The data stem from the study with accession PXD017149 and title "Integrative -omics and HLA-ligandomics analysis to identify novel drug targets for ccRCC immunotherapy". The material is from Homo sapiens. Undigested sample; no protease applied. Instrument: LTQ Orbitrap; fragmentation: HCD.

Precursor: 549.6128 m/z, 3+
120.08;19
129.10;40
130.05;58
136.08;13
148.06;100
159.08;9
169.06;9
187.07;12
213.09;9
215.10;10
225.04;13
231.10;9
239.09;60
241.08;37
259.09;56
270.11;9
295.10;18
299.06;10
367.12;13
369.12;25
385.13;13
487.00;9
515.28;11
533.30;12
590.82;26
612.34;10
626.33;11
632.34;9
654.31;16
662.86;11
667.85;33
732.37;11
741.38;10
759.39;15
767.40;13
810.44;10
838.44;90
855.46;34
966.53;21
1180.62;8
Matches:
- EGSEIRLAKVDATEE: weak
Neutral mass: 1645.817 Da
Peak annotations:
130.05 y1-18
148.06 y1
159.08 a2
169.06 b2-18
187.07 b2
213.09 TE-18 internal
215.10 VD internal
231.10 TE internal
259.09 y2-18
385.13 b4-18
533.30 b10-18(2+)
590.82 b11-18(2+)
626.33 b12-18(2+)
654.31 b6-18
741.38 b14-18(2+)
759.39 y14(2+)
767.40 b7-18
838.44 b8-18
966.53 b9-18
1180.62 b11-18